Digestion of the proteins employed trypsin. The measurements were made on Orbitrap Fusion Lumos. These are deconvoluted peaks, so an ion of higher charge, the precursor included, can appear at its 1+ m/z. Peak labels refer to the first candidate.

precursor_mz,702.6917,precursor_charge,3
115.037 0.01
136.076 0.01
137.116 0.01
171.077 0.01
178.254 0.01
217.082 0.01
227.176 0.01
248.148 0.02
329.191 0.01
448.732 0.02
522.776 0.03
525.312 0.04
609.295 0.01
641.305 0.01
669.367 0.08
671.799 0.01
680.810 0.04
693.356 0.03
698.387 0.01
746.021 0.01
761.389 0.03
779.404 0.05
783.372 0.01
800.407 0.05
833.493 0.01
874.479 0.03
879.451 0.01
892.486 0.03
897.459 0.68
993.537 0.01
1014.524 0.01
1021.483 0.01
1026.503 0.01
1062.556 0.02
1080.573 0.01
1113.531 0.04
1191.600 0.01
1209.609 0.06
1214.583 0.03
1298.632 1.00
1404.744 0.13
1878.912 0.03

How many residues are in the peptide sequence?
The peptide is 20 residues long.

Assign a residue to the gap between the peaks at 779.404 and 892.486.
The spacing comes out at 113.082. That corresponds to leucine or isoleucine (L/I), residue mass 113.084.

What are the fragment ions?
- 329.191: y3+
- 525.312: y5+
- 669.367: y7+
- 800.407: y8+
- 897.459: y9+
- 1026.503: y10+
- 1113.531: y11+
- 1214.583: y12+
- 609.295: b5+
- 779.404: b7+
- 892.486: b8+
- 993.537: b9+
- 1080.573: b10+
- 1209.609: b11+
- 137.116: y1-H2O+
- 879.451: y9-H2O+
- 248.148: b2-H2O+
- 761.389: b7-H2O+
- 874.479: b8-H2O+
- 1062.556: b10-H2O+
- 1191.600: b11-H2O+
- 217.082: internal SE
- 227.176: internal LL

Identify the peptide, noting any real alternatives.
#1 EK[Label:13C(6)15N(2)]EVDGLLTSEPMGSPVSSK[Label:13C(6)15N(2)]	confident

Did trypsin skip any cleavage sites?
No missed sites.

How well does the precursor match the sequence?
The m/z should be 702.6917 in theory, so the error is 0.0 ppm.

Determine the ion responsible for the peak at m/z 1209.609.
Identity of m/z 1209.609: b11+ - the first 11 residues (EKEVDGLLTSE), charge 1+.